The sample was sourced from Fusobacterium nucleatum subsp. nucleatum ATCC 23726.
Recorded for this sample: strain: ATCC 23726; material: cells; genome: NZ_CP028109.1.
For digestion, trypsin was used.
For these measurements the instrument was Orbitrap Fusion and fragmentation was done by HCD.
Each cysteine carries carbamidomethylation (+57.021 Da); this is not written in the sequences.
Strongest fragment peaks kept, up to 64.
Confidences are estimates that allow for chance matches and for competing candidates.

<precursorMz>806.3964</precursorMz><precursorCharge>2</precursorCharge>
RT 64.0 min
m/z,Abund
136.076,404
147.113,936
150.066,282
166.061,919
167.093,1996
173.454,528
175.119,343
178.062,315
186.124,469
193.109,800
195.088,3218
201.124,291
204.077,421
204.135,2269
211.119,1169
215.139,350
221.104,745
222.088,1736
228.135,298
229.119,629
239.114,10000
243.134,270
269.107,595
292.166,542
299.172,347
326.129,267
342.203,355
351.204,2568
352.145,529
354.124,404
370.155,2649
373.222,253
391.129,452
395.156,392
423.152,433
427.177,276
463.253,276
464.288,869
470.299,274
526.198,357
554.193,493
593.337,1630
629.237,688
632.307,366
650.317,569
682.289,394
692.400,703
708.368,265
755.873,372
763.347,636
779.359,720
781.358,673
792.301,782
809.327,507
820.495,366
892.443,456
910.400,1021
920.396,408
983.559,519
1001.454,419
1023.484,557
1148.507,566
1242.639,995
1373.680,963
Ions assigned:
147.113  y1
204.135  y2
351.204  y3
464.288  y4
593.337  y5
692.400  y6
820.495  y7
983.559  y8
1242.639  y11
1373.680  y12
755.873  y13++
239.114  b2
370.155  b3
427.177  b4
629.237  b6
792.301  b7
920.396  b8
1148.507  b10
186.124  y2-H2O
221.104  b2-H2O
352.145  b3-H2O
1001.454  b9-H2O
211.119  a2
201.124  int(VE-CO)
215.139  int(EI-CO)
229.119  int(VE)
243.134  int(EI)
269.107  int(HM)
292.166  int(YK)
326.129  int(HMG)
342.203  int(VEI)
391.129  int(MGSD)
423.152  int(GSDY)
470.299  int(KVEI)
136.076  Imm-Y
Top candidate: THMGSDYKVEIFGK
Est. probability: 0.99
Formula: C72H110N18O22S
Monoisotopic mass: 1610.7763 Da
Mass error: +1.2 ppm
Intensity explained: 65%
Organism: Fusobacterium nucleatum
Stretches of unproven order: S5-D6